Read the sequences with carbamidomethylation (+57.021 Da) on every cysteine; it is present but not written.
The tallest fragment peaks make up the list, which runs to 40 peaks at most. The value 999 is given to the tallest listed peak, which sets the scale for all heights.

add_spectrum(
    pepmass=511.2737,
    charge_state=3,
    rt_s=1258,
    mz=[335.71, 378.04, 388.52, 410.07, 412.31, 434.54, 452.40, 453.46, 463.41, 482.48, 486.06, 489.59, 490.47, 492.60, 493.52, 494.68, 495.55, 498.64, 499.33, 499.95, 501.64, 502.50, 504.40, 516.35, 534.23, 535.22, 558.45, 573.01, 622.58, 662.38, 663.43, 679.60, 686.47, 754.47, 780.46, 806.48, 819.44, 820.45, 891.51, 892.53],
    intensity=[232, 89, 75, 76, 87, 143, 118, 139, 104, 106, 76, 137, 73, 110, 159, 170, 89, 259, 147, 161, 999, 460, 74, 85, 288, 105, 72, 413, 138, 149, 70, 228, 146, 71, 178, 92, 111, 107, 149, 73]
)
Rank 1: SSNVHAIHGIVQNR
Conf.: secure
Modifications: none
Chemical formula: C64H106N24O20
Calculated monoisotopic mass: 1530.8015 Da
Precursor mass error: -1.5 ppm
Bond coverage: 8 of 13
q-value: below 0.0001
Order taken from the database: S2-V4, A6-I7, Q12-R14
Labelled peaks: y10++ (573.01) | y12++ or b13++ (679.60) | b10-H2O++ (499.95) | y6 (686.47) | y12+++ or b13+++ (453.46) | y11++ or b12++ (622.58) | b9++ (452.40) | y13+++ (482.48) | y7++ (412.31) | y4 (516.35) | y9++ (504.40) | b11++ (558.45)

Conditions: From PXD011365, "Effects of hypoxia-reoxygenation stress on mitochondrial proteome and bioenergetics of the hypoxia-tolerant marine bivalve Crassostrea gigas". Sample species: Magallana gigas. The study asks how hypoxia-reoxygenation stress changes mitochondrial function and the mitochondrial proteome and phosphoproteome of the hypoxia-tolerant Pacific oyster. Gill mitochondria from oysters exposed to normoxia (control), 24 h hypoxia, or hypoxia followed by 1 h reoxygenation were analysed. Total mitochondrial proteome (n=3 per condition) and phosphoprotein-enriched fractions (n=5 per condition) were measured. Sample conditions: material: gill mitochondria; extract: phosphoprotein-enriched mitochondrial proteins. Enzymatic digestion was performed using trypsin. Precursor fragmentation: CID. MS2 resolution: low (0.5 m/z tolerance).